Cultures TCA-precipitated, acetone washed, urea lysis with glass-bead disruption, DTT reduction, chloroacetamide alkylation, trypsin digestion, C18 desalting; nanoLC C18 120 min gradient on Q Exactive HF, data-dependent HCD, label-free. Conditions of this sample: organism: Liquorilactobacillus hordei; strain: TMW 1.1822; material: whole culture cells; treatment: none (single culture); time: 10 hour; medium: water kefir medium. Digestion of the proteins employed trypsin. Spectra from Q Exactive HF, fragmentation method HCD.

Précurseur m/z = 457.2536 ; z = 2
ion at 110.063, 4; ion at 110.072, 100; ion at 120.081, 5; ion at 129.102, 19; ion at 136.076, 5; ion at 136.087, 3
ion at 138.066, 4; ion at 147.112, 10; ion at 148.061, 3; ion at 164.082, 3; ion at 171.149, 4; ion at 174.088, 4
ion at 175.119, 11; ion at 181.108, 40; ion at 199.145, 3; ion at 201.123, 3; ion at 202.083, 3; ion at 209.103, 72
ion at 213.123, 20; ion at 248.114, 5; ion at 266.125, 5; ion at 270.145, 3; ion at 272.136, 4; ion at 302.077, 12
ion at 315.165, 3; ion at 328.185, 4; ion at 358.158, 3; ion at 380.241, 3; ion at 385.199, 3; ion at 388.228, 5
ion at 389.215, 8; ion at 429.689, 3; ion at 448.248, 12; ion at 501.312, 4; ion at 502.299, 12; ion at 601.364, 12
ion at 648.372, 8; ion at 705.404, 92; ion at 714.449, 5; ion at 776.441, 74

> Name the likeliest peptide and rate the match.
HAGFIVNR (very strong, 99%)

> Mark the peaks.
175.119 y1
388.228 y3
501.312 y4
705.404 y6
776.441 y7
209.103 b2
266.125 b3
272.136 y2-NH3
248.114 b3-H2O
181.108 a2
448.248 precursor-H2O^2+
389.215 int AGFI
110.072 immonium H
120.081 immonium F

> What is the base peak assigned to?
m/z 110.072 is assigned as immonium H, that is, the immonium ion of histidine.